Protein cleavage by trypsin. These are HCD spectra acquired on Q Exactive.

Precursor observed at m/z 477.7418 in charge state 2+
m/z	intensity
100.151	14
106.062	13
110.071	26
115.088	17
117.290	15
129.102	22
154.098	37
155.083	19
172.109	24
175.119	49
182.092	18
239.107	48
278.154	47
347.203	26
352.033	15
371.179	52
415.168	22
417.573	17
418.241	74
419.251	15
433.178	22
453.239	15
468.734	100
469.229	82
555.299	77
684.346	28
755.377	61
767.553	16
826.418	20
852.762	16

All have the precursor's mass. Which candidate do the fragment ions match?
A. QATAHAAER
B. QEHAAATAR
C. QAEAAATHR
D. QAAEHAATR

Candidate D, QAAEHAATR. Matching the b and y ions to the spectrum gives 3 for A, 4 for B, 5 for C and 8 for D.

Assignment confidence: very high, 99%
Explained peaks: y1 (175.119) | y3 (347.203) | y4 (418.241) | y5 (555.299) | y5(2+) (278.154) | y6 (684.346) | y7 (755.377) | y8 (826.418) | b2-H2O (182.092) | a2 (172.109) | prec-H2O(2+) (468.734) | prec-NH3(2+) (469.229) | imm H (110.071)